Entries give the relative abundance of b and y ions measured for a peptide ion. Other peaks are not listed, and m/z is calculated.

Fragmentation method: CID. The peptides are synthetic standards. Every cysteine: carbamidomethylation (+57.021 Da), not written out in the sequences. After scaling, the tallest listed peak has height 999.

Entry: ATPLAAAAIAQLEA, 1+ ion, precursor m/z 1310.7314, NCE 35
383.229 1 b4+
454.266 1 b5+
460.240 2 y4+
525.303 7 b6+
596.340 23 b7+
644.361 3 y6+
667.377 83 b8+
715.398 9 y7+
780.461 244 b9+
786.436 7 y8+
851.499 203 b10+
857.473 5 y9+
928.510 4 y10+
979.557 224 b11+
1092.641 999 b12+
1138.647 52 y12+
1221.684 695 b13+
1239.694 9 y13+

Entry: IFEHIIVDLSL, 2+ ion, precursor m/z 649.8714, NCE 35
219.134 233 y2+
261.160 3 b2+
332.218 35 y3+
377.218 2 b6++
390.202 7 b3+
426.753 7 b7++
447.245 86 y4+
455.274 6 y8++
484.266 82 b8++
519.795 32 y9++
527.261 148 b4+
540.808 307 b9++
546.313 271 y5+
584.324 713 b10++
593.329 58 y10++
640.345 558 b5+
659.397 28 y6+
753.429 297 b6+
772.482 14 y7+
852.498 286 b7+
909.540 23 y8+
967.525 165 b8+
1038.583 25 y9+
1080.609 999 b9+
1167.641 38 b10+
1185.651 19 y10+

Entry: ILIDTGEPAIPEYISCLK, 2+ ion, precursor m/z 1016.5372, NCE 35
340.259 5 b3+
420.228 24 y3+
455.286 20 b4+
507.260 66 y4+
556.334 26 b5+
597.315 1 y10++
613.356 19 b6+
620.344 68 y5+
645.842 18 y11++
738.874 1 y13++
742.398 272 b7+
783.407 136 y6+
789.398 11 y14++
839.451 11 b8+
846.911 17 y15++
903.453 50 y16++
910.488 186 b9+
912.450 14 y7+
959.995 3 y17++
1009.502 639 y8+
1023.572 100 b10+
1120.625 4 b11+
1122.586 78 y9+
1193.623 23 y10+
1249.667 19 b12+
1290.676 999 y11+
1412.731 20 b13+
1419.719 53 y12+
1476.740 82 y13+
1525.815 27 b14+
1577.788 36 y14+
1612.847 9 b15+
1692.815 23 y15+
1772.878 6 b16+
1805.899 4 y16+
1885.962 9 b17+
1918.983 1 y17+

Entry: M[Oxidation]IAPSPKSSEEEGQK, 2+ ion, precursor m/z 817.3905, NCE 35
261.127 66 b2+
275.171 2 y2+
332.164 305 b3+
332.193 305 y3+
371.202 4 b7++
403.680 1 y7++
429.217 3 b4+
447.196 1 y8++
461.235 92 y4+
511.243 7 y9++
516.249 29 b5+
559.770 110 y10++
590.278 67 y5+
603.286 42 y11++
613.301 3 b6+
651.798 428 b12++
651.812 428 y12++
680.308 8 b13++
687.331 687 y13++
719.321 17 y6+
741.396 19 b7+
743.873 28 y14++
744.338 38 b14++
806.353 50 y7+
828.428 7 b8+
893.385 156 y8+
915.460 6 b9+
1021.480 18 y9+
1044.503 60 b10+
1118.532 268 y10+
1173.546 84 b11+
1205.564 58 y11+
1302.588 999 b12+
1302.617 999 y12+
1359.610 20 b13+
1373.654 127 y13+
1486.738 3 y14+
1487.668 47 b14+

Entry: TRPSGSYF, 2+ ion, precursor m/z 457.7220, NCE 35
166.086 342 y1+
221.624 1 b4++
258.156 263 b2+
329.150 149 y2+
355.209 2 b3+
375.182 197 b7++
407.198 1 y7++
416.182 11 y3+
442.241 21 b4+
473.203 7 y4+
499.262 27 b5+
560.235 3 y5+
586.294 198 b6+
657.288 411 y6+
749.358 999 b7+
813.389 1 y7+

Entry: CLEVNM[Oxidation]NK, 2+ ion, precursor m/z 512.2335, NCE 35
147.113 9 y1+
261.156 62 y2+
274.122 172 b2+
311.155 23 y5++
403.165 318 b3+
408.191 58 y3+
432.218 24 y7++
502.233 999 b4+
522.234 349 y4+
616.276 34 b5+
621.302 353 y5+
750.345 644 y6+
763.311 94 b6+
863.429 15 y7+
877.354 162 b7+

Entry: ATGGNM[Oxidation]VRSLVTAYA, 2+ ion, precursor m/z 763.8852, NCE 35
253.118 103 y2+
287.135 1 b4+
324.155 25 y3+
401.178 4 b5+
402.195 1 b8++
425.203 96 y4+
490.282 5 y9++
502.253 22 b10++
524.271 39 y5+
548.213 18 b6+
551.787 44 b11++
602.311 152 b12++
620.821 95 y11++
637.830 612 b13++
647.282 35 b7+
649.332 10 y12++
719.361 999 b14++
724.388 18 y7+
728.367 27 y14++
803.383 44 b8+
880.489 43 y8+
890.415 16 b9+
979.557 16 y9+
1003.499 100 b10+
1102.567 496 b11+
1126.593 5 y10+
1203.615 114 b12+
1240.635 3 y11+
1274.652 173 b13+
1297.657 1 y12+
1354.678 1 y13+

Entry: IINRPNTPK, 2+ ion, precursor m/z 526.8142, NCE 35
227.175 130 b2+
244.166 380 y2+
249.163 2 b4++
341.218 29 b3+
345.213 60 y3+
356.709 8 y6++
405.235 93 b7++
413.730 159 y7++
453.761 53 b8++
459.256 11 y4+
470.272 430 y8++
497.319 262 b4+
556.309 185 y5+
594.372 19 b5+
708.415 133 b6+
712.410 55 y6+
809.463 999 b7+
826.453 526 y7+
906.516 17 b8+
939.537 44 y8+

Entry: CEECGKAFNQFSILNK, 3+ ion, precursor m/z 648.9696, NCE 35
244.166 46 y4++
261.156 85 y2+
290.081 180 b2+
361.216 34 y6++
374.240 132 y3+
418.157 19 b7++
419.123 151 b3+
425.245 47 y7++
482.267 76 y8++
487.324 108 y4+
491.691 41 b8++
548.713 124 b9++
555.801 128 y9++
574.356 488 y5+
579.154 86 b4+
591.319 61 y10++
612.742 196 b10++
636.175 33 b5+
655.367 37 y11++
683.878 265 y12++
686.276 55 b11++
721.424 458 y6+
729.792 72 b12++
763.893 455 y13++
764.270 455 b6+
786.334 94 b13++
828.414 999 y14++
835.307 61 b7+
842.877 63 b14++
849.483 160 y7+
892.935 70 y15++
899.898 49 b15++
963.526 112 y8+
982.376 97 b8+
1096.419 57 b9+
1110.594 30 y9+
1181.631 10 y10+
1224.477 11 b10+
1371.546 9 b11+
1458.578 2 b12+

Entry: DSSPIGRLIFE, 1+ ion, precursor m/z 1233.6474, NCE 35
408.213 2 y3+
500.235 1 b5+
521.297 4 y4+
557.257 1 b6+
677.398 7 y5+
713.358 32 b7+
734.420 9 y6+
826.442 9 b8+
847.504 3 y7+
939.526 21 b9+
944.556 39 y8+
1031.588 28 y9+
1086.594 76 b10+
1118.620 999 y10+

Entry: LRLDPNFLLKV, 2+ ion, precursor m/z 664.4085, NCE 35
246.181 130 y2+
270.192 19 b2+
298.182 3 b5++
310.213 1 y5++
355.203 11 b6++
359.265 83 y3+
367.234 1 y6++
383.277 9 b3+
415.760 1 y7++
428.737 155 b7++
472.349 51 y4+
473.274 7 y8++
485.279 173 b8++
498.303 999 b4+
529.816 4 y9++
541.821 121 b9++
595.356 4 b5+
605.869 36 b10++
619.418 32 y5+
709.399 53 b6+
733.461 2 y6+
830.513 672 y7+
856.468 184 b7+
945.540 8 y8+
969.552 422 b8+
1058.625 24 y9+
1082.636 868 b9+
1210.731 10 b10+